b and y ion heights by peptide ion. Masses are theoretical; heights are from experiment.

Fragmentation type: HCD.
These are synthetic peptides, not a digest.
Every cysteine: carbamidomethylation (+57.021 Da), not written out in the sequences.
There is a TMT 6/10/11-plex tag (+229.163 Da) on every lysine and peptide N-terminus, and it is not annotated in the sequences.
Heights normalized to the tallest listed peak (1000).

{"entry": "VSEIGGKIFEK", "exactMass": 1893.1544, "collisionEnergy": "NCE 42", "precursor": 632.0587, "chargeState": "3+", "ions": [[329.239, 1000, "b1"], [376.276, 920, "y1"], [416.271, 380, "b2"], [505.318, 340, "y2"], [545.313, 800, "b3"], [561.868, 60, "y5 2+"], [565.353, 340, "b7 2+"], [590.379, 90, "y6 2+"], [618.889, 250, "y7 2+"], [621.895, 120, "b8 2+"], [652.387, 520, "y3"], [658.397, 220, "b4"], [675.431, 200, "y8 2+"], [695.429, 90, "b9 2+"], [715.419, 110, "b5"], [739.953, 60, "y9 2+"], [759.950, 100, "b10 2+"], [765.471, 250, "y4"], [772.440, 90, "b6"], [783.469, 350, "y10 2+"], [1122.729, 10, "y5"], [1129.698, 20, "b7"], [1179.750, 20, "y6"], [1236.772, 70, "y7"], [1349.856, 20, "y8"]]}

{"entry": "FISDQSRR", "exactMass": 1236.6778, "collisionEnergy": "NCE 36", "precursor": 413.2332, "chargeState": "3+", "ions": [[166.114, 10, "y2 2+"], [175.119, 1000, "y1"], [209.630, 30, "y3 2+"], [273.659, 540, "y4 2+"], [331.172, 20, "y5 2+"], [331.220, 20, "y2"], [374.688, 50, "y6 2+"], [377.239, 530, "b1"], [418.252, 40, "y3"], [431.230, 60, "y7 2+"], [490.323, 220, "b2"], [546.311, 50, "y4"], [577.355, 130, "b3"], [692.382, 300, "b4"], [748.370, 40, "y6"], [820.440, 20, "b5"], [861.454, 10, "y7"], [907.472, 20, "b6"]]}

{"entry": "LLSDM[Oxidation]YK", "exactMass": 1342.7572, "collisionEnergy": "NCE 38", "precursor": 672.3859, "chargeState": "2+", "ions": [[343.254, 1000, "b1"], [376.276, 375, "y1"], [456.338, 500, "b2"], [539.339, 250, "y2"], [543.370, 125, "b3"], [686.374, 125, "y3"]]}

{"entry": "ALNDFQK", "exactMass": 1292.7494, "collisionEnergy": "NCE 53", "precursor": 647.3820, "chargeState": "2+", "ions": [[301.207, 1000, "b1"], [376.276, 230, "y1"], [414.291, 220, "b2"], [504.334, 70, "y2"], [528.334, 140, "b3"], [643.361, 320, "b4"], [651.403, 50, "y3"], [790.430, 10, "b5"]]}